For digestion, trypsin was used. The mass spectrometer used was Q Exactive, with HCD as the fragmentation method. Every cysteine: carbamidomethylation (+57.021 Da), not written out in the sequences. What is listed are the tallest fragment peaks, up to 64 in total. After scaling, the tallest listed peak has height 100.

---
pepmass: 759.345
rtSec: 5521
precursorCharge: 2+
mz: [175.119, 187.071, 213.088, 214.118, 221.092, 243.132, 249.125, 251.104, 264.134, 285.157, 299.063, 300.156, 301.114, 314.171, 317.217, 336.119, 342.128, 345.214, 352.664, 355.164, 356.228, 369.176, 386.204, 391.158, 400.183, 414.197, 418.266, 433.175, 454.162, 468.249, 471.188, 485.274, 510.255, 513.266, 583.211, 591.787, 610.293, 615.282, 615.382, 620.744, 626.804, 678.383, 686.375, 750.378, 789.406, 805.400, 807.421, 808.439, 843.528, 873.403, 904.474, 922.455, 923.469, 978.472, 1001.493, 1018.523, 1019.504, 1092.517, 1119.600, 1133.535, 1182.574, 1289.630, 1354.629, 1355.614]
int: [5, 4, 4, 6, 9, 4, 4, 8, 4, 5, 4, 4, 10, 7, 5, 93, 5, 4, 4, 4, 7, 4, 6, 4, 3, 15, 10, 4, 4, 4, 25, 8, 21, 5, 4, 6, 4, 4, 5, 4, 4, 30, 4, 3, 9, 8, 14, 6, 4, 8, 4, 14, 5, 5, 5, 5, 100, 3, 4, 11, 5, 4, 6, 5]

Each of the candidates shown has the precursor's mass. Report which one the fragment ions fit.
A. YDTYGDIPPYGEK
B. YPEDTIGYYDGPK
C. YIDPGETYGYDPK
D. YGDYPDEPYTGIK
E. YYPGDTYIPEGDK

The answer is D, YGDYPDEPYTGIK. b and y ions matched in the spectrum: 1 for A, 2 for B, 1 for C, 12 for D and 2 for E.

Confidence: 99%
Labelled peaks: 213.088 int PD, 221.092 b2, 317.217 y3, 336.119 b3, 342.128 int PDE, 418.266 y4, 510.255 y9^2+, 591.787 y10^2+, 678.383 y6, 789.406 y7-H2O, 807.421 y7, 922.455 y8, 1001.493 y9-H2O, 1019.504 y9, 1182.574 y10, 1354.629 y12